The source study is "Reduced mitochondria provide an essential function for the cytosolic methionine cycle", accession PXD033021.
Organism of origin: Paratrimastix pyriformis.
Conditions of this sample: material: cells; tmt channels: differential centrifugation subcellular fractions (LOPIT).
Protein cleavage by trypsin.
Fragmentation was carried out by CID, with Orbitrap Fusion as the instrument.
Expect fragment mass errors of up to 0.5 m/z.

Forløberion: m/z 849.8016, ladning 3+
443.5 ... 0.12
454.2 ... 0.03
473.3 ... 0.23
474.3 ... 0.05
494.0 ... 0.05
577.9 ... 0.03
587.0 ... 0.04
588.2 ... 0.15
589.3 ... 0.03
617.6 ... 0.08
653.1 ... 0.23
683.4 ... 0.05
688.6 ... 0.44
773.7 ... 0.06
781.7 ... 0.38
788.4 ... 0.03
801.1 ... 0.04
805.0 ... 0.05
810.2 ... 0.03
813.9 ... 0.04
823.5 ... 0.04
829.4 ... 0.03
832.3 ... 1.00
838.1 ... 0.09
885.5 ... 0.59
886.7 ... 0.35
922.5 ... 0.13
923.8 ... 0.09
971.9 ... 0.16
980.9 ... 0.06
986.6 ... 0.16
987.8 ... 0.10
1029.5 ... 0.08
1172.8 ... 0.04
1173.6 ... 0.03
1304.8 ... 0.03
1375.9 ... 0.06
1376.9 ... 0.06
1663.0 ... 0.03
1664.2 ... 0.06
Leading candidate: (tmt)-GVEPAPAAPDVAAWTPSIDPK(tmt)
ID confidence: fairly high, 90%
Modifications: a TMT 6/10/11-plex tag on the N-terminus and a TMT 6/10/11-plex tag on K21; Theoretical neutral mass: 2546.3786 Da; Cleavages seen: 8 of 20; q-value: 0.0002; Protein's organism: Paratrimastix pyriformis; Neutral mass: 2546.383 Da; Residues whose order the peaks leave open: G1-A8, P9-A12, S17-I18, P20-K21
Annotation: 473.3 is y2; 588.2 is y3; 788.4 is y5; 885.5 is y6; 443.5 is y6++; 986.6 is y7; 494.0 is y7++; 1172.8 is y8; 587.0 is y8++; 813.9 is y13++; 922.5 is b8; 1304.8 is b12; 653.1 is b12++; 1375.9 is b13; 688.6 is b13++; 781.7 is b14++; 1663.0 is b15; 832.3 is b15++; 923.8 is b17++ or y16-H2O++; 971.9 is b18-H2O++ or b18-NH3++; 474.3 is y2 isotope; 589.3 is y3 isotope; 886.7 is y6 isotope; 1173.6 is y8 isotope; 1376.9 is b13 isotope